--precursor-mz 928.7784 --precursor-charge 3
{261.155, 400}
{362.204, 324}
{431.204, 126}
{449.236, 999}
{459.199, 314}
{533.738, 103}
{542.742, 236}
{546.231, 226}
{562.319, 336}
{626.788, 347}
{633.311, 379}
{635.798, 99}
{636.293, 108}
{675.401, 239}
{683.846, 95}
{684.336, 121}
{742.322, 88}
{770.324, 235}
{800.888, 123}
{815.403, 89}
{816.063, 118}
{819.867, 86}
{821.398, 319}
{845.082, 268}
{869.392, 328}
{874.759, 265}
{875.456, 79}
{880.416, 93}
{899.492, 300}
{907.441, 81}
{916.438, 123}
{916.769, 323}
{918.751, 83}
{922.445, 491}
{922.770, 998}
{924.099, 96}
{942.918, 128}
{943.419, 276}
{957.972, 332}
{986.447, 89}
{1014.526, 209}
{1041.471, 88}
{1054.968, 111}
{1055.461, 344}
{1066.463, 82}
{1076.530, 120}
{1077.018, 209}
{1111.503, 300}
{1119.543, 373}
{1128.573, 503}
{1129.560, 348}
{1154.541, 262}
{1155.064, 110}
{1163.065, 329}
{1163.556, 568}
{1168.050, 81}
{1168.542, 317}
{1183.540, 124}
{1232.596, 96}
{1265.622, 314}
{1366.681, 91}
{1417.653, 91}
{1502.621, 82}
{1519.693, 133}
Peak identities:
ion	m/z
y3 +GGK	261.155
y4 +T	362.204
y5 +S	449.236
y6 +I	562.319
y7 +L	675.401
y9 +SH	899.492
y10 +D	1014.526
y11 +N	1128.573
y12 +H	1265.622
y12²⁺	633.311
y13 +T	1366.681
y13²⁺	683.846
y15²⁺ +SF	800.888
y17²⁺ +NV	907.441
y18²⁺ +T	957.972
y21²⁺ +SHV	1119.543
y22²⁺ +S	1163.065
y23³⁺ +H	821.398
y24³⁺ +A	845.082
b4	459.199
b5 +S	546.231
b7 +SH	770.324
b8 +V	869.392
b10²⁺ +TN	542.742
b11 +V	1183.540
b12²⁺ +S	635.798
b13 +F	1417.653
b17²⁺	942.918
b18²⁺ +S	986.447
b19²⁺ +H	1054.968
b20²⁺ +L	1111.503
b21²⁺ +I	1168.050
y22-NH3²⁺	1154.541
b10-H2O	1066.463
b10-H2O²⁺	533.738
b12-H2O²⁺	626.788
b15-NH3²⁺	819.867
a4	431.204
a7	742.322
prec-H2O³⁺	922.445
prec-NH3³⁺	922.770
b17²⁺+i	943.419
b19²⁺+i	1055.461
b21²⁺+i	1168.542
What it could be:
- YSAHSSHVTNVSFTHNDSHLISTGGK as its M+1 isotope, 0.90
PTMs: none | Monoisotopic mass: 2782.3059 Da | Matched intensity: 79% | Protein match: Echinoderm microtubule-associated protein-like 4 (EML4, Q9HC35) | Precursor neutral mass: 2783.313 Da (M+1 peak) | Order not shown by the fragments: Y1-S2, S6-H7, G24-K26

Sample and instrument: Organism(s): Homo sapiens. Recorded for this sample: run type: fraction series; strain: MHCC97H; material: cells; health: hepatocellular carcinoma; method: Q Exactive, data-dependent LC-MS/MS; fraction: fraction 9. The fragmentation method was HCD.